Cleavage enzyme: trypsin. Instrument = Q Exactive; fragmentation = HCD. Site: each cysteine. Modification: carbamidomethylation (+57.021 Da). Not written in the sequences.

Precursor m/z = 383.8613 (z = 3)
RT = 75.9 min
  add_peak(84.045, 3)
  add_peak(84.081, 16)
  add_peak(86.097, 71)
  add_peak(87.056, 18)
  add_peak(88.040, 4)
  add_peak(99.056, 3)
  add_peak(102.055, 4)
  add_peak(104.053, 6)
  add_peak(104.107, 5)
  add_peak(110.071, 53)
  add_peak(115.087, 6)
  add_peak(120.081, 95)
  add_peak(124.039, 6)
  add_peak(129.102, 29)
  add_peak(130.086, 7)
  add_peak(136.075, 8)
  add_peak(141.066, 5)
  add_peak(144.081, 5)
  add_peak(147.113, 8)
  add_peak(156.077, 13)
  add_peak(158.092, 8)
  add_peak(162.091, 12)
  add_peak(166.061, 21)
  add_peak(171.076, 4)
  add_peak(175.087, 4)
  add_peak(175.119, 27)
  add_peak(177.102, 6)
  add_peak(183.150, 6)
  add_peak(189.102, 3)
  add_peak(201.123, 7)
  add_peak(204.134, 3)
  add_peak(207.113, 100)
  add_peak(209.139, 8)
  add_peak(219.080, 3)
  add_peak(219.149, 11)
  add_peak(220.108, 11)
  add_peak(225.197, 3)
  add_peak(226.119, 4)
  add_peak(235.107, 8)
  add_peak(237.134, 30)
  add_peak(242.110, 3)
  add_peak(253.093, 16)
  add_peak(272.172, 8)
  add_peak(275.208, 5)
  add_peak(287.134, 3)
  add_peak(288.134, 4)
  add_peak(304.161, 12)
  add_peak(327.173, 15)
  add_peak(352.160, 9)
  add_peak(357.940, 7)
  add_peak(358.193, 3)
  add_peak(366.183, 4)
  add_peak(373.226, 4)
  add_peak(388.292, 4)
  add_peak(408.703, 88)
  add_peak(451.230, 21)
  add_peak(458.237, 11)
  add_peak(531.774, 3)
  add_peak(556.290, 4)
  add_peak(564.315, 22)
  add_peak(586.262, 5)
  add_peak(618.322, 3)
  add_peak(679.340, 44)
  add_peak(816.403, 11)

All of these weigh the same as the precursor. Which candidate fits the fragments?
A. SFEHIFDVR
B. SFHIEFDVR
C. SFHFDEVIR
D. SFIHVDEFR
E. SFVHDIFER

E, peptide SFVHDIFER.

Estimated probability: 99%
Fragment annotation: 84.05: imm E-H2O, 86.10: imm L/I, 88.04: imm D, 102.06: imm E, 110.07: imm H, 120.08: imm F, 158.09: y1-NH3, 175.12: y1, 207.11: a2, 209.14: int VH-CO, 226.12: y3++, 235.11: b2, 237.13: int VH, 253.09: int HD, 287.13: y2-NH3, 304.16: y2, 352.16: int VHD, 408.70: y6++, 451.23: y3, 458.24: y7++, 531.77: y8++, 564.32: y4, 586.26: b5, 679.34: y5, 816.40: y6